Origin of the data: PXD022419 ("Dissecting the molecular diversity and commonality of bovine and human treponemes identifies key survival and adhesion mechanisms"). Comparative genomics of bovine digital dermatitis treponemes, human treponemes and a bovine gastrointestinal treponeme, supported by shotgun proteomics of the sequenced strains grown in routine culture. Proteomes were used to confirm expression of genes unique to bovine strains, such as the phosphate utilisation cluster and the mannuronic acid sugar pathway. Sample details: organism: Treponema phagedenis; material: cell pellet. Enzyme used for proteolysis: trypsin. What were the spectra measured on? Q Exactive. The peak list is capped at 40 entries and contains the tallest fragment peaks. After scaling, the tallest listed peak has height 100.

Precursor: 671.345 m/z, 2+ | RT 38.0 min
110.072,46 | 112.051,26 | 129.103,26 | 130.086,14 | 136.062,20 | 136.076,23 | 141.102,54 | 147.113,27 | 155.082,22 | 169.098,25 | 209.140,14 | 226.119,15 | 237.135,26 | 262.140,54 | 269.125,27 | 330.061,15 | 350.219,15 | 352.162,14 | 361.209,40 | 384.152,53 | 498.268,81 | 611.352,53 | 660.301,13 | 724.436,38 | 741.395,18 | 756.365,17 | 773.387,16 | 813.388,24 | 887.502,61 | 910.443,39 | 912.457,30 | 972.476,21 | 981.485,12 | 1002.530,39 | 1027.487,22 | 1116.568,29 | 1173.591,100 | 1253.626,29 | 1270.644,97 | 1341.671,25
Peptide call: APGNDYLLHVDK
Assignment confidence: confident, 99%
Close rivals: none
Modifications: none
Elemental formula: C60H92N16O19
Monoisotopic mass: 1340.6725 Da
Matched intensity: 79%
Cleavages seen: 11 of 11
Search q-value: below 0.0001
Ions assigned: y10 (1173.591), y11 (1270.644), y4 (498.268), y7 (887.502), y2 (262.140), a2 (141.102), y5 (611.352), internal PGND (384.152), immonium H (110.072), y3 (361.209), y8 (1002.530), y6 (724.436), y11-NH3 (1253.626), y9 (1116.568), y1 (147.113), internal PGN (269.125), y1-H2O (129.103), internal HV (237.135), b2 (169.098), immonium Y (136.076), internal PG (155.082), b3 (226.119), internal LHV (350.219), internal HV-CO (209.140), internal HVD (352.162), y1-NH3 (130.086), internal PGNDYL (660.301), b9 (981.485)